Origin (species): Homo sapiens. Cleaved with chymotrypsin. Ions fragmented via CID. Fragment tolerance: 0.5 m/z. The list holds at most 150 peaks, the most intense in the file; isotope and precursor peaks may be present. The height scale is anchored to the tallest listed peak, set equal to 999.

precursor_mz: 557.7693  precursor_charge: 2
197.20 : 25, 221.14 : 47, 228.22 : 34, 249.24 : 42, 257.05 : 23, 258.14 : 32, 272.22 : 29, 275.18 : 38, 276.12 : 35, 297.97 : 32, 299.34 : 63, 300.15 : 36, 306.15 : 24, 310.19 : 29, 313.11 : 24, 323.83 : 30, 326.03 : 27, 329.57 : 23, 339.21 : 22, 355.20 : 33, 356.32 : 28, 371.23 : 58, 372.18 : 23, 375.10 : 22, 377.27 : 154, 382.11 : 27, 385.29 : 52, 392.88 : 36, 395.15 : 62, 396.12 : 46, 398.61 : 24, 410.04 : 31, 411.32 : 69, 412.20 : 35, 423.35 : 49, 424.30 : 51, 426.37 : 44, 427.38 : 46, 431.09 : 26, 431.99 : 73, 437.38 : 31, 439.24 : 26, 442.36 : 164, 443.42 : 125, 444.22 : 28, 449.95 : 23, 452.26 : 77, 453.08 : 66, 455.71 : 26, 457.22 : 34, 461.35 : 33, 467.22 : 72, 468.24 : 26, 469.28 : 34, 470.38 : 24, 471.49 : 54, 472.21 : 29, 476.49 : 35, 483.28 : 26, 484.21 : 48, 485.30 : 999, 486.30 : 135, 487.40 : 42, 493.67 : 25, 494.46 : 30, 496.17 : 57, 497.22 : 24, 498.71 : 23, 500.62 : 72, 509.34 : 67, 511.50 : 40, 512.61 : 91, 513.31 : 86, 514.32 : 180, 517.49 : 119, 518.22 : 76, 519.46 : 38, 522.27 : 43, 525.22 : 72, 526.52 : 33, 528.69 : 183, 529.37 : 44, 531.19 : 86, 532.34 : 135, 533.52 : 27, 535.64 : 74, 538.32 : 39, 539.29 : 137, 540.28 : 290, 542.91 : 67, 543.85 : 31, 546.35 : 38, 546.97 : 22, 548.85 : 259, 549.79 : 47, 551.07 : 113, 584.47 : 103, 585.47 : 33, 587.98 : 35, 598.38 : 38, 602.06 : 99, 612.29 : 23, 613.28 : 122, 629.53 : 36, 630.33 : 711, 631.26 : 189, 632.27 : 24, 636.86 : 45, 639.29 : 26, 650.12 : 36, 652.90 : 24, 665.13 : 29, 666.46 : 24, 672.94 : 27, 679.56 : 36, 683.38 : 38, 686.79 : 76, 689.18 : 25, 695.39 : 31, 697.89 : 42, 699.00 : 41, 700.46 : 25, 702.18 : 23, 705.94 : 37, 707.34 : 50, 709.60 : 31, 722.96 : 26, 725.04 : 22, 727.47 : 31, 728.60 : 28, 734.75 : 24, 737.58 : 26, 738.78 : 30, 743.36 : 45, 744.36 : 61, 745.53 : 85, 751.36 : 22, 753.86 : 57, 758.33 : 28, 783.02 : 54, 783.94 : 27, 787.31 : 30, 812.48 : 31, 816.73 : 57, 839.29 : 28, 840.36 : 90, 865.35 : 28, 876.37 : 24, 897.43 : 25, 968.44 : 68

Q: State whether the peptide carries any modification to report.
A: Yes. To report: carbamidomethylation on C5.

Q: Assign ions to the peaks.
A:
y2 +QQ 275.18
y4 +PI 485.30
y5 +V 584.47
y6 +C[+57.0215] 744.36
b5 531.19
b6 +V 630.33
b8 +PI 840.36
b9 +Q 968.44
b5-H2O 513.31
b6-H2O 612.29
b6-NH3 613.28
prec-H2O²⁺ 548.85
y4 13C 486.30
y5 13C 585.47
b6 13C 631.26

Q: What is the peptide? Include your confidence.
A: NGQAC[+57.0215]VPIQQ
Match confidence: high, 99%

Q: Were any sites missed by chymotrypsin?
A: None present.

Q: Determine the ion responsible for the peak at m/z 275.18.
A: The ion at m/z 275.18 is y2, corresponding to the last 2 residues (QQ), charge 1+.

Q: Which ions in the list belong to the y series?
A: y2, y4, y5 and y6.

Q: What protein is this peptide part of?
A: IgGFc-binding protein (FCGBP, Q9Y6R7), residues 1575 to 1584.